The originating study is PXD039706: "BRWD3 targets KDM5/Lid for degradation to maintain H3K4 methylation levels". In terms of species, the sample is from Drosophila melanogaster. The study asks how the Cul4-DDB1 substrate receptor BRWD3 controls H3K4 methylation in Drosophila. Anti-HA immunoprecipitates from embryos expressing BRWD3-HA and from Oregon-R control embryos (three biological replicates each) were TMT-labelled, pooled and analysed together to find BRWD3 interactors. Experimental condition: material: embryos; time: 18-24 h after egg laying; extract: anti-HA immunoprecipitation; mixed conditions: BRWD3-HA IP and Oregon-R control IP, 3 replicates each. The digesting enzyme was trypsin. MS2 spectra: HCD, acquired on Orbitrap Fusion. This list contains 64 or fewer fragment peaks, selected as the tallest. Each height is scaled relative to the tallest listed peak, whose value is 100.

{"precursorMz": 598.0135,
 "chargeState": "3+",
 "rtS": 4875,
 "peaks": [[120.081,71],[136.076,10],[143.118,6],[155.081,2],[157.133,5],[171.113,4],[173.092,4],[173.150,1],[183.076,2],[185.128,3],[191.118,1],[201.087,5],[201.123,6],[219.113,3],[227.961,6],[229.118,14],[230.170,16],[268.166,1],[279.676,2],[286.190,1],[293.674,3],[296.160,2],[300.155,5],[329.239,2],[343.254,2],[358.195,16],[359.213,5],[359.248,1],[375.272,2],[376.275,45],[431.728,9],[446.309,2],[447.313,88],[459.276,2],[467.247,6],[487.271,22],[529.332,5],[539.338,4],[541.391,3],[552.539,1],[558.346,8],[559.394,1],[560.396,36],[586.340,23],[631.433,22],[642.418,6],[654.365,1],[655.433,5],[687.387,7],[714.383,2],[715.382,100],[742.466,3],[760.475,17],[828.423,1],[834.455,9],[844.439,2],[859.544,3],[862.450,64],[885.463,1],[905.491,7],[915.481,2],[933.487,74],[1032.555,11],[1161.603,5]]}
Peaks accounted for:
* 376.275 = y1
* 447.313 = y2
* 560.396 = y3
* 631.433 = y4
* 760.475 = y5
* 859.544 = y6
* 359.213 = b1
* 487.271 = b2
* 586.340 = b3
* 715.382 = b4
* 862.450 = b5
* 933.487 = b6
* 1032.555 = b7
* 1161.603 = b8
* 359.248 = y1-NH3
* 742.466 = y5-H2O
* 844.439 = b5-H2O
* 915.481 = b6-H2O
* 459.276 = a2
* 558.346 = a3
* 687.387 = a4
* 834.455 = a5
* 905.491 = a6
* 143.118 = int(AV-CO)
* 157.133 = int(AI-CO)
* 171.113 = int(AV)
* 173.092 = int(EA-CO)
* 183.076 = int(EA-H2O)
* 185.128 = int(AI)
* 191.118 = int(FA-CO)
* 201.087 = int(EA)
* 201.123 = int(VE-CO)
* 219.113 = int(FA)
* 229.118 = int(VE)
* 300.155 = int(AVE)
* 120.081 = imm. F
* 230.170 = cleaved tag
Sequence: [+229.1629]-EQVEFAVEAIAK[+229.1629], probability 99%
Mods: a TMT 6/10/11-plex tag on the N-terminus and a TMT 6/10/11-plex tag on K12
Chemical formula: C76[13C]8H136N16[15N]2O24
Share of listed intensity explained: 88%
Order not shown by the fragments: none